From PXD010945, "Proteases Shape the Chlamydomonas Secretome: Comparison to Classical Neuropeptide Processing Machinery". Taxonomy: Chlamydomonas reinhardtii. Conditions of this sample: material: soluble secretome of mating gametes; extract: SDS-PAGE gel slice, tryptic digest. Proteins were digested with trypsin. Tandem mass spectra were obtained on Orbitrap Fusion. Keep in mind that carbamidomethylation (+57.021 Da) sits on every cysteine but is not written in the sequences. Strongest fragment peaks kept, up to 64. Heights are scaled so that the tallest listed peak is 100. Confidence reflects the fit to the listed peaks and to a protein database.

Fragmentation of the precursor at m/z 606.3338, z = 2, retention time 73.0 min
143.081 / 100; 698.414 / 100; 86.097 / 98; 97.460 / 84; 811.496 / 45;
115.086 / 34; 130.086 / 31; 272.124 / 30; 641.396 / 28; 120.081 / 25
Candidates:
#1 AAEELGGNPLIK - very likely, 90%
Modifications: none; Chemical formula: C53H90N14O18; Precursor error: -2.2 ppm; Bond coverage: 5 of 11; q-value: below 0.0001; From protein: Uncharacterized protein (CHLRE_02g075650v5, A0A2K3E050); Organism: Chlamydomonas reinhardtii; Precursor neutral mass: 1210.653 Da; Order not shown by the fragments: G7-K12
Ions assigned: 86.097 immonium L/I, 115.086 a2, 130.086 y1-NH3, 143.081 b2, 272.124 b3, 641.396 y6, 698.414 y7, 811.496 y8